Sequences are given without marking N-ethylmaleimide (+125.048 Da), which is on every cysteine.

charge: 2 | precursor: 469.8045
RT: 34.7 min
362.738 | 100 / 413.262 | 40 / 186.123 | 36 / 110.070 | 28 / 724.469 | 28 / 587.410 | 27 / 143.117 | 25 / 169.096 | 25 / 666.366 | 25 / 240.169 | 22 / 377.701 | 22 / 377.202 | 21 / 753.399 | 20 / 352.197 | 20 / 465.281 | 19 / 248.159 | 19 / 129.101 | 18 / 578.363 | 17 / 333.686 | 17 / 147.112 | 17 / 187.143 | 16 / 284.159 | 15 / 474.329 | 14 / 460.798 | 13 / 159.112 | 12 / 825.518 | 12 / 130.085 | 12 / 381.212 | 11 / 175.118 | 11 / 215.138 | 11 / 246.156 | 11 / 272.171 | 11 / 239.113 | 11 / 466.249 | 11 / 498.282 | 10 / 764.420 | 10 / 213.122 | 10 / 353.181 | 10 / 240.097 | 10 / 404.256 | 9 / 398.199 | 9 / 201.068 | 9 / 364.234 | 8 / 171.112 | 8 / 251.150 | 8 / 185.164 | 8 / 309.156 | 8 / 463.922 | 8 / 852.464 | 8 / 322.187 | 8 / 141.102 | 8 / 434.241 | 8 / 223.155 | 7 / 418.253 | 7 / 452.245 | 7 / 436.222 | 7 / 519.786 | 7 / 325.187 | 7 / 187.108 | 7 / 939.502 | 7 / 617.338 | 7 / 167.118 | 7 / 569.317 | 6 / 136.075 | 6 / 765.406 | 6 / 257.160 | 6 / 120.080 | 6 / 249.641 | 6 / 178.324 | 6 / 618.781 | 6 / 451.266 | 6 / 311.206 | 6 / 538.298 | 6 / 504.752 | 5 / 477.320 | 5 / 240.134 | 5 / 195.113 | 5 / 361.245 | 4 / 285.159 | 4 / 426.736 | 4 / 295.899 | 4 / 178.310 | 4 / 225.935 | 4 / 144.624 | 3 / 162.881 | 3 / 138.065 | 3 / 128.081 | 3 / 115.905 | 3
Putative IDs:
1. LTHIIITK (almost certain, 99%)
PTMs: none
Molecular formula: C44H79N11O11
Precursor mass error: -1.7 ppm
Backbone bonds with an ion: 7 of 7
Stretches of unproven order: none
Fragment assignments: immonium H at 110.070 | y1-H2O+ at 129.101 | y1-NH3+ at 130.085 | y1+ at 147.112 | a2+ at 187.143 | b2+ at 215.138 | y2+ at 248.159 | b3+ at 352.197 | y3+ at 361.245 | y6++ at 362.738 | HII internal at 364.234 | y7-H2O++ at 404.256 | y7++ at 413.262 | precursor-H2O++ at 460.798 | b4+ at 465.281 | y4+ at 474.329 | HIII internal at 477.320 | b5+ at 578.363 | y5+ at 587.410 | y6+ at 724.469 | y7+ at 825.518
Probable co-eluting peptide: QQLVSVSPAHSVR [z=3] - y1+ at 175.118 | y5+ at 569.317 | y6+ at 666.366 | y7+ at 753.399 | y8+ at 852.464 | y9+ at 939.502

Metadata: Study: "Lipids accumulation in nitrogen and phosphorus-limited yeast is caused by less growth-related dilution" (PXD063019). Organisms in this study: Yarrowia lipolytica and Rhodotorula toruloides. Conditions of this sample: strain: IFO0880; material: cells; method: label-free data-dependent acquisition, Orbitrap Fusion Lumos. Digest: trypsin. These are HCD spectra.